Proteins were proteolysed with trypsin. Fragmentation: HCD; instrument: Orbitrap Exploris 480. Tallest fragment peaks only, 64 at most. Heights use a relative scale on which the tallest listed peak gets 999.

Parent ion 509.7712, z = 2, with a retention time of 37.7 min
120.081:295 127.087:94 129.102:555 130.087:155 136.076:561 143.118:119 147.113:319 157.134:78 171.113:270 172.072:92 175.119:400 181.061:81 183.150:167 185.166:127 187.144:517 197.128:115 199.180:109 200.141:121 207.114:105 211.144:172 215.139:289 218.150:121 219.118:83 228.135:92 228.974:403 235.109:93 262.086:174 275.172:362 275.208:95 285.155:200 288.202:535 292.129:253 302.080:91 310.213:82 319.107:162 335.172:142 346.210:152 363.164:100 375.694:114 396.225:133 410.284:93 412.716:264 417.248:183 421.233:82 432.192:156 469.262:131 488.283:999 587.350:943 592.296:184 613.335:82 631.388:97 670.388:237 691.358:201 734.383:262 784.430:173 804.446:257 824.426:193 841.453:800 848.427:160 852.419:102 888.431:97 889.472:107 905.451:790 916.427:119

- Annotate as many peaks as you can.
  {"y1+": 175.119, "y2+": 288.202, "y3+": 417.248, "y4+": 488.283, "y5+": 587.350, "y6+": 734.383, "y7+": 848.427, "y8+": 905.451, "b2+": 171.113, "b3+": 285.155, "b4+": 432.192, "y6-CH4SO+": 670.388, "y7-CH4SO+": 784.430, "y8-CH4SO+": 841.453, "y8-NH3+": 888.431, "a2+": 143.118, "GNM(+15.99) internal": 319.107}

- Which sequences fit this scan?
  IGNM(+15.99)VAELR [0.99]